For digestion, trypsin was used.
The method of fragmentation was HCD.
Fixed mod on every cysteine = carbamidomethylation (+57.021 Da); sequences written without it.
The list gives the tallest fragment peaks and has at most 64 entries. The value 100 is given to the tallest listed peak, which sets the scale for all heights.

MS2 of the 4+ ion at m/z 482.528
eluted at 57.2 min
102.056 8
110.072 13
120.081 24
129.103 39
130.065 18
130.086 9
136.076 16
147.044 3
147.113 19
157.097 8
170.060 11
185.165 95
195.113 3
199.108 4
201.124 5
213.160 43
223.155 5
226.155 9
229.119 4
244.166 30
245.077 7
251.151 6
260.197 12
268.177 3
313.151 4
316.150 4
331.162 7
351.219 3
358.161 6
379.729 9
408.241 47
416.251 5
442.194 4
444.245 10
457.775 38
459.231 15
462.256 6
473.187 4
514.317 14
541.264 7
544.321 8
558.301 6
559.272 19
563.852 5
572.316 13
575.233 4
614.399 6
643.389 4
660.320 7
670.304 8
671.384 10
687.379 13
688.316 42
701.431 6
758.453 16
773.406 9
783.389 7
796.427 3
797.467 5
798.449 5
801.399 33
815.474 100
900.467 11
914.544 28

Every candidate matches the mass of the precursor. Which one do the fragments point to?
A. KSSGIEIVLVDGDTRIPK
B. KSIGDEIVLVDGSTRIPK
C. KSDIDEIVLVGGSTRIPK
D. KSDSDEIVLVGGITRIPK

Chosen: C (KSDIDEIVLVGGSTRIPK).

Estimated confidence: firm, 99%
Matched peaks: [(102.056, "immonium E"), (129.103, "y1-H2O"), (130.086, "y1-NH3"), (147.113, "y1"), (157.097, "internal-VG"), (185.165, "internal-IV-CO"), (199.108, "b2-NH3"), (201.124, "internal-DI-CO"), (213.160, "internal-IV"), (226.155, "y2-H2O"), (229.119, "internal-DI"), (244.166, "y2"), (245.077, "internal-DE"), (313.151, "b3-H2O"), (316.150, "internal-SDI"), (331.162, "b3"), (351.219, "y6(2+)"), (358.161, "internal-IDE"), (379.729, "y7(2+)"), (408.241, "y8(2+)"), (416.251, "a4"), (444.245, "b4"), (457.775, "y9(2+)"), (473.187, "internal-DIDE"), (514.317, "y10(2+)"), (541.264, "b5-H2O"), (559.272, "b5"), (563.852, "y11(2+)"), (614.399, "y5"), (660.320, "a6"), (670.304, "b6-H2O"), (688.316, "b6"), (701.431, "y6"), (758.453, "y7"), (773.406, "a7"), (783.389, "b7-H2O"), (797.467, "y8-H2O"), (798.449, "y8-NH3"), (801.399, "b7"), (815.474, "y8"), (900.467, "b8"), (914.544, "y9")]